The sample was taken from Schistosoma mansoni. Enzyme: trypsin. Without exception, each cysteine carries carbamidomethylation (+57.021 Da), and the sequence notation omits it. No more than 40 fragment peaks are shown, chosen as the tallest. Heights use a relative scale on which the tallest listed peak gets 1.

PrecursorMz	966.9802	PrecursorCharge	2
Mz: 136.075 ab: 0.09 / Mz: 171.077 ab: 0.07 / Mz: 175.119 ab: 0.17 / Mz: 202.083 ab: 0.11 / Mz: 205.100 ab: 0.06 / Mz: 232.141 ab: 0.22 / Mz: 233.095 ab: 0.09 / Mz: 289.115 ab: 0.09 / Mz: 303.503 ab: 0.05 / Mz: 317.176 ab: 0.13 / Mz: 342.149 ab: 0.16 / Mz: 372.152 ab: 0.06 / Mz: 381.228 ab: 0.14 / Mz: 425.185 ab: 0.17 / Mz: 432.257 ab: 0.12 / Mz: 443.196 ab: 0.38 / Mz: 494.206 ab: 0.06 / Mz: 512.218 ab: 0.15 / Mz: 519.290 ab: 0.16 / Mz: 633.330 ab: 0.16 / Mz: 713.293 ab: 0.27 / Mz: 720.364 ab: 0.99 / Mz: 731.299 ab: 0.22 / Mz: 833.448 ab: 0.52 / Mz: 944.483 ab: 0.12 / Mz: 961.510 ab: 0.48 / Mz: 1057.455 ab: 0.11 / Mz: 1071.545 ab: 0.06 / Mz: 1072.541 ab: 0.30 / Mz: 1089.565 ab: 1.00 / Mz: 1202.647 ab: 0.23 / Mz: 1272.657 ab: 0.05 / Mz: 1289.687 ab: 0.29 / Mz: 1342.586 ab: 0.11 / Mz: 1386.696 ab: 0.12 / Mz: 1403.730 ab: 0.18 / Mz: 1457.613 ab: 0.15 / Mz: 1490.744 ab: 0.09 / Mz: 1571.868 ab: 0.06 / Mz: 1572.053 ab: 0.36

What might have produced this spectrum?
(pyro)-QVMTSNSIQQISNSSLGR
Posterior probability: 0.99

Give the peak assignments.
ion	m/z
y1+	175.119
y2+	232.141
y4+	432.257
y5+	519.290
y6+	633.330
y7+	720.364
y8+	833.448
y9+	961.510
y10+	1089.565
y11+	1202.647
y12+	1289.687
y13+	1403.730
y14+	1490.744
b3+	342.149
b4+	443.196
b7+	731.299
y9-NH3+	944.483
y10-H2O+	1071.545
y10-NH3+	1072.541
y12-NH3+	1272.657
y13-NH3+	1386.696
b4-H2O+	425.185
b5-H2O+	512.218
b7-H2O+	713.293
internal SN	202.083
internal MT-CO	205.100
internal MT	233.095
internal SNS	289.115

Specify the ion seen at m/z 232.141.
Assignment for m/z 232.141: y2+, i.e. the last 2 residues (GR), charge 1+.

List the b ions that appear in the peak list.
b3, b4 and b7.

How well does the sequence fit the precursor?
Theoretical m/z = 966.9758, thus error = +4.5 ppm.

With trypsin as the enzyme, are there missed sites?
The peptide contains none.